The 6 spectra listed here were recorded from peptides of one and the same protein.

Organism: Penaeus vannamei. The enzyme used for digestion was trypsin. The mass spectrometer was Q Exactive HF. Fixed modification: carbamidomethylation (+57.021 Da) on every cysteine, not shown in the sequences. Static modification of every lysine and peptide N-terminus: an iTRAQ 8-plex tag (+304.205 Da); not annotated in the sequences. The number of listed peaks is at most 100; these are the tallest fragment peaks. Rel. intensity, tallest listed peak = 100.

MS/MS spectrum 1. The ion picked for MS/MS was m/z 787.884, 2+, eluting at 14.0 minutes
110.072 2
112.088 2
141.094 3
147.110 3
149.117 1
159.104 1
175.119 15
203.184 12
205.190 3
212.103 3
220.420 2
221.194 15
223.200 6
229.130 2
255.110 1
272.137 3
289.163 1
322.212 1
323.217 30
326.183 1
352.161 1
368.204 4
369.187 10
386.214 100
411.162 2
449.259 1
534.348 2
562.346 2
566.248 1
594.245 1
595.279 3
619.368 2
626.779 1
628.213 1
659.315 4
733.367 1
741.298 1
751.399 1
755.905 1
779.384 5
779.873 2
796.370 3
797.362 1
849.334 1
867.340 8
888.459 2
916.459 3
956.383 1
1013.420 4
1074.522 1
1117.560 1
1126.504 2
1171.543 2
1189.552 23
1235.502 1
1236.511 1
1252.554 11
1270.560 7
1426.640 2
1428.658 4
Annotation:
386.214: y3
1189.552: b9
175.119: y1
369.187: y3-NH3
779.384: parent-NH3²⁺
659.315: y6
368.204: y3-H2O
1013.420: y9
272.137: y2-NH3
595.279: b9²⁺
212.103: PN internal
916.459: b6
796.370: y7
411.162: HGTD internal
1126.504: y10
888.459: a6
619.368: b4
1171.543: b9-H2O
562.346: b3
110.072: immonium H
534.348: a3
112.088: immonium R-NH3
449.259: b2
289.163: y2
956.383: y8
1074.522: b8
Peptide candidates:
* GSLGCHGTDPNR (confidence 0.99)

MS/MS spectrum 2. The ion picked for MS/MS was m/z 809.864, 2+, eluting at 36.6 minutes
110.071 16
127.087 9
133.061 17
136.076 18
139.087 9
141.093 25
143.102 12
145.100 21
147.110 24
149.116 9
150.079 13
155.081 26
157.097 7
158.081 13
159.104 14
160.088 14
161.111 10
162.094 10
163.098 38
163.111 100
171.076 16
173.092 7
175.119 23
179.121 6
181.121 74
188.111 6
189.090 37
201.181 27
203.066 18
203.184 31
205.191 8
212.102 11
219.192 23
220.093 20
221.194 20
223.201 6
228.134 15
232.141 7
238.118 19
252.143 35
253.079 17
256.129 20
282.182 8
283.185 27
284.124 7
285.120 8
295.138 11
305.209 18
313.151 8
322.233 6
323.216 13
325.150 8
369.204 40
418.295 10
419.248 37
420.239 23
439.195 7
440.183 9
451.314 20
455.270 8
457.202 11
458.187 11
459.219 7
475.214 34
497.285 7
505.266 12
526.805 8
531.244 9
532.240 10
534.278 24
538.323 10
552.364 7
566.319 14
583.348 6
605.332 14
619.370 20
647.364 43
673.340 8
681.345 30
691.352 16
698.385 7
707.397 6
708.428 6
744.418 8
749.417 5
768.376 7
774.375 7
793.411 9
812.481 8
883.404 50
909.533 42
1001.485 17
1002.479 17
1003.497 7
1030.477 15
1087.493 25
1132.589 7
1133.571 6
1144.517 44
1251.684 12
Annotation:
883.404: b5
1144.517: b8
419.248: b1
475.214: y5
681.345: b3
1087.493: b7
220.093: y2
256.129: PGT internal
238.118: PGT-H2O internal
305.209: intact tag
203.066: y2-NH3
133.061: y1
1002.479: a6
1030.477: b6
566.319: b2
212.102: GGP internal
458.187: y5-NH3
457.202: y5-H2O
532.240: y6
538.323: a2
313.151: GPGT internal
768.376: b4
Peptide candidates:
* NFDSDFGGPGTSN (confidence 0.99)

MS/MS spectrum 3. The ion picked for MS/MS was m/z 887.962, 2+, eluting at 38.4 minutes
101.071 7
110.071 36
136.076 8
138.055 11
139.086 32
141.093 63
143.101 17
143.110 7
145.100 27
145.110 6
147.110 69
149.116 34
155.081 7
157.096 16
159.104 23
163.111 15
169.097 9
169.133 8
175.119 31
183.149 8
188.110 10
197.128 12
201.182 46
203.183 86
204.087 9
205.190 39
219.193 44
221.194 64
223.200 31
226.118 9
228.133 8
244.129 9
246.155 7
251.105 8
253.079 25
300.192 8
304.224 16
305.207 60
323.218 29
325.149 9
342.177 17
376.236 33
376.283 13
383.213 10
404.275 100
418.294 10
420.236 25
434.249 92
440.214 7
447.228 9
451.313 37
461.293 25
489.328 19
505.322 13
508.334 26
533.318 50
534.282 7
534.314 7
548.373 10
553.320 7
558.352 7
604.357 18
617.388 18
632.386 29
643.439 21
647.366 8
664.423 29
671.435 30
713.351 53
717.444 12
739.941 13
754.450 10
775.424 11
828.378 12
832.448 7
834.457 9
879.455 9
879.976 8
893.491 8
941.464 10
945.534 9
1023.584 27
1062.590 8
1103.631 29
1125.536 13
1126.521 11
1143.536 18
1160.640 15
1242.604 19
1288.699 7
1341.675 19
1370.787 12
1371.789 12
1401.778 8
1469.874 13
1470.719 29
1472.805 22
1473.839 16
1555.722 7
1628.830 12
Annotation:
434.249: b1
713.351: y6
533.318: b2
110.071: immonium H
175.119: y1
632.386: b3
1242.604: y10
1341.675: y11
1143.536: y9
505.322: a2
1125.536: y9-H2O
828.378: y7
1126.521: y9-NH3
383.213: y3
941.464: y8
879.455: parent-NH3²⁺
834.457: b4
1062.590: b6
246.155: y2
553.320: y5
Peptide candidates:
* EVVW[Oxidation]IDCGIHAR (confidence 0.90)

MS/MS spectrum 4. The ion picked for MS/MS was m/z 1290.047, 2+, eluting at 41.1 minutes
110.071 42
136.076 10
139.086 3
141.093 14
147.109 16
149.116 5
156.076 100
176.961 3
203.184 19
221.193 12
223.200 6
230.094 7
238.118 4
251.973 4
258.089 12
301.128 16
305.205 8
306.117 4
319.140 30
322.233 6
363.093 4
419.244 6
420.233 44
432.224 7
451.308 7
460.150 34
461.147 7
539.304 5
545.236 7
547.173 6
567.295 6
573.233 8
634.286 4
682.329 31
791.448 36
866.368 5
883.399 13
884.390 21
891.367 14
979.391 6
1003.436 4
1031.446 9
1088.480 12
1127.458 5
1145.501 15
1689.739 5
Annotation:
156.076: y1
420.233: b1
110.071: immonium H
460.150: PCSD internal
682.329: b3
319.140: y2
884.390: b5
301.128: y2-H2O
1145.501: b8
891.367: y7
1088.480: b7
258.089: PC internal
136.076: immonium Y
1031.446: b6
573.233: PCSDI internal
432.224: y3
230.094: PC-CO internal
539.304: a2
866.368: b5-H2O
363.093: CSD internal
634.286: y5
Peptide candidates:
* N[Deamidated]FDSDFGGPGTSNSPCSDIYH (confidence 0.99)

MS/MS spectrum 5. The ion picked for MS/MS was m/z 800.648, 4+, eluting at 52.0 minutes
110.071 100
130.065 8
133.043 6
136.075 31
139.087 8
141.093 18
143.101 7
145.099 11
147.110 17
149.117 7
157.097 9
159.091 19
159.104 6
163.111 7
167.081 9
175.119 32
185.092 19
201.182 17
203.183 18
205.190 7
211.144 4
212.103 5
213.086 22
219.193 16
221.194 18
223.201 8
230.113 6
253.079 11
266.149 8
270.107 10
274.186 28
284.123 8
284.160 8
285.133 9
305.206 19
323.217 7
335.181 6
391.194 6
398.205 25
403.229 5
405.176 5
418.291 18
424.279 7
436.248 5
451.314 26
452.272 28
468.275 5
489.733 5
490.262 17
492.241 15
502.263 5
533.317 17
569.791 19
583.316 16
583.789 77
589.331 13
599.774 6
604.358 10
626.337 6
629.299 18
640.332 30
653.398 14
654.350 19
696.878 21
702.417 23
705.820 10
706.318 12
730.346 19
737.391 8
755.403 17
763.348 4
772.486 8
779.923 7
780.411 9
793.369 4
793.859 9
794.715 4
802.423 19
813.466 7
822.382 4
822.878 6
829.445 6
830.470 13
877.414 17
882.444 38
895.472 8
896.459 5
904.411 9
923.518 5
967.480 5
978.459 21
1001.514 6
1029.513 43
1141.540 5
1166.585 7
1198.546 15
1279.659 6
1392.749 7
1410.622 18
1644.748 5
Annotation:
110.071: immonium H
583.789: b7²⁺
1029.513: b6
882.444: b5
175.119: y1
136.075: immonium Y
640.332: b8²⁺
398.205: PSVN internal
213.086: PD internal
978.459: y8
696.878: b9²⁺
730.346: y6
185.092: PS internal
418.291: b1
629.299: y5
1410.622: y12
533.317: b2
877.414: y7
1198.546: y10
492.241: y4
706.318: y12²⁺ M+1
604.358: b3
705.820: y12²⁺
270.107: PDG internal
167.081: PS-H2O internal
285.133: FH internal
904.411: y16²⁺
157.097: PS-CO internal
284.160: PSV internal
895.472: b13²⁺
266.149: PSV-H2O internal
1392.749: b9
779.923: b11-H2O²⁺
1166.585: b7
599.774: y10²⁺
829.445: b12-H2O²⁺
391.194: y3
1001.514: b15²⁺
1279.659: b8
1141.540: y9
489.733: y8²⁺
212.103: NP internal
211.144: LP internal
Peptide candidates:
* LDAYDFHILPSVNPDGYTFTHTSER (confidence 0.99)

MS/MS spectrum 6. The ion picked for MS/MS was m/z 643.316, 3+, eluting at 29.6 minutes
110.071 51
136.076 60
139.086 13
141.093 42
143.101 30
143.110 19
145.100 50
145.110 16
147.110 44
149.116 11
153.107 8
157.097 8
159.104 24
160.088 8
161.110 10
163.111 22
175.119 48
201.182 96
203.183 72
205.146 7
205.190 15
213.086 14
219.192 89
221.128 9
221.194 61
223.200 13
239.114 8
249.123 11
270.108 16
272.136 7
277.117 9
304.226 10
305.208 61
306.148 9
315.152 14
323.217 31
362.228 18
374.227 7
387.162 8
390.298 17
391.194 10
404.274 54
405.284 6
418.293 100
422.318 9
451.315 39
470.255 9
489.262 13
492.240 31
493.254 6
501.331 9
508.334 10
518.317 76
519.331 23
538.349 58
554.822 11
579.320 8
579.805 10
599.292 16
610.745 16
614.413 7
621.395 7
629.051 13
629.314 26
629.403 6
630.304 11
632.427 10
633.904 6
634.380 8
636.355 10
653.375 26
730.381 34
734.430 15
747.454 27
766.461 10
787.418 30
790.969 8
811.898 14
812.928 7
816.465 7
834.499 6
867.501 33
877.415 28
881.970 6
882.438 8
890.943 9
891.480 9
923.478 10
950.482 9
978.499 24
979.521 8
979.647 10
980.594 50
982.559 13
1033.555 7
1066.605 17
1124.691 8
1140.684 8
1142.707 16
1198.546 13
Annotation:
518.317: b2
136.076: immonium Y
404.274: b1
110.071: immonium H
175.119: y1
492.240: y4
787.418: b5
877.415: y7
270.108: PDG internal
315.152: y5²⁺
1198.546: y10
391.194: y3
306.148: y5-H2O²⁺
950.482: b6
Peptide candidates:
* VNPDGYTFTHTSER (confidence 0.99)

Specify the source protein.
Carboxypeptidase A2-like (C7M84_015306, A0A423U9K3).

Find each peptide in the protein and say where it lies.
EVVWIDCGIHAR (196-207), LDAYDFHILPSVNPDGYTFTHTSER (236-260), VNPDGYTFTHTSER (247-260), GSLGCHGTDPNR (270-281), NFDSDFGGPGTSN (282-294), NFDSDFGGPGTSNSPCSDIYH (282-302).

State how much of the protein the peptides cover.
70 of 302 residues, which is 23%.